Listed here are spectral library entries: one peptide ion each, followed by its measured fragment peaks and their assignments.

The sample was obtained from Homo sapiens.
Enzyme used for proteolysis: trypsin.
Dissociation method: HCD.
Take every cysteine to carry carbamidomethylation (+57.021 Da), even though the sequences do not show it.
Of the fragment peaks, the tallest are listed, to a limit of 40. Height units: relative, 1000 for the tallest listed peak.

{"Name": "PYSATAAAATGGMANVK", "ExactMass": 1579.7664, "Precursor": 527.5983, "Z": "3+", "masses": [129.103, 136.076, 147.114, 159.077, 173.093, 233.130, 246.182, 261.125, 313.152, 330.146, 331.662, 348.158, 360.226, 367.182, 380.196, 384.190, 389.203, 401.184, 402.198, 415.714, 419.194, 431.263, 451.233, 455.228, 502.233, 520.243, 562.306, 573.269, 591.279, 619.326, 644.306, 662.315, 676.348, 715.343, 733.355, 777.396, 830.423, 848.433, 901.462, 972.498], "heights": [85, 73, 94, 75, 102, 397, 72, 157, 95, 69, 252, 111, 151, 179, 86, 117, 99, 102, 70, 177, 92, 215, 74, 74, 149, 100, 83, 210, 393, 394, 188, 490, 1000, 140, 271, 520, 215, 168, 194, 133], "ann": ["y(1)-18", "imm(Y)", "y(1)", "SA internal", "AT internal", "a(2)", "y(2)", "b(2)", "", "b(3)-18", "", "b(3)", "y(3)", "", "y(8)-18(2+)", "", "y(8)(2+)", "b(4)-18", "", "y(9)-18(2+)", "b(4)", "y(4)", "y(10)-18(2+)", "", "b(5)-18", "b(5)", "y(5)", "b(6)-18", "b(6)", "y(6)", "b(7)-18", "b(7)", "y(7)", "b(8)-18", "b(8)", "y(8)", "y(9)-18", "y(9)", "y(10)-18", "y(11)-18"]}
Probability: 99%

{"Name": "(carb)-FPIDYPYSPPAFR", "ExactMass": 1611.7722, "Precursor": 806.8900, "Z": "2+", "masses": [120.080, 129.102, 136.075, 147.112, 157.097, 175.118, 183.148, 191.081, 197.128, 211.144, 245.127, 256.165, 284.196, 287.170, 288.133, 313.185, 326.170, 461.237, 473.239, 489.232, 516.242, 570.303, 587.328, 592.337, 608.302, 674.358, 689.354, 711.855, 735.887, 837.424, 860.448, 875.437, 934.474, 955.554, 1097.539, 1108.674, 1157.690, 1183.659, 1212.560, 1325.641], "heights": [116, 60, 104, 41, 47, 98, 222, 41, 40, 120, 46, 85, 56, 67, 66, 281, 440, 123, 105, 109, 43, 54, 209, 60, 54, 103, 43, 40, 83, 95, 50, 76, 1000, 48, 236, 53, 52, 294, 273, 53], "ann": ["imm(F)", "", "imm(Y)", "", "", "y(1)", "PI-28 internal", "b(1)", "", "PI internal", "", "", "", "", "b(2)", "", "PID internal", "", "", "PIDY internal", "b(4)", "y(5)-17", "y(5)", "", "", "y(6)", "", "y(12)(2+)", "", "y(7)", "", "", "y(8)", "", "y(9)", "", "", "", "y(10)", "y(11)"]}
Probability: 99%